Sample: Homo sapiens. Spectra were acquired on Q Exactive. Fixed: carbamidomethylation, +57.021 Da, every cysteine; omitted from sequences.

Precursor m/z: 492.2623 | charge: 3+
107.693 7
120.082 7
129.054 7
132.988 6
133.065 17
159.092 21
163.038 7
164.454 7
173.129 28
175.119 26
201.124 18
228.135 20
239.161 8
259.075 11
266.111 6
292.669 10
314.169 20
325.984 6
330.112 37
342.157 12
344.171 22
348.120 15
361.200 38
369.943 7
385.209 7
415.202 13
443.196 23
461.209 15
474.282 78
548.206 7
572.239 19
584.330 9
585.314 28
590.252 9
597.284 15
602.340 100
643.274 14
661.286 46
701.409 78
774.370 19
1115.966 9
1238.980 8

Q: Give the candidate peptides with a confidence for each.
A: EM[+15.9949]ALEAIVQLWR
Confidence: 99%

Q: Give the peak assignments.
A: 175.119 (y1); 361.200 (y2); 474.282 (y3); 602.340 (y4); 701.409 (y5); 348.120 (b3); 461.209 (b4); 590.252 (b5); 661.286 (b6); 774.370 (b7); 344.171 (y2-NH3); 584.330 (y4-H2O); 585.314 (y4-NH3); 259.075 (b2-H2O); 330.112 (b3-H2O); 443.196 (b4-H2O); 572.239 (b5-H2O); 597.284 (b6-CH4SO); 643.274 (b6-H2O); 228.135 (int VQ); 314.169 (int ALE); 385.209 (int ALEA); 159.092 (imm. W)

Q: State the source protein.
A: Golgi-specific brefeldin A-resistance guanine nucleotide exchange factor 1 (GBF1, Q92538), residues 520 to 531.

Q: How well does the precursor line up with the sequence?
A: Expected m/z 492.2623; deviation +0.1 ppm.

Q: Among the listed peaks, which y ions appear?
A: y1, y2, y3, y4 and y5.

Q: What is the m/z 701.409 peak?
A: m/z 701.409 = y5; the last 5 residues (VQLWR), charge 1+.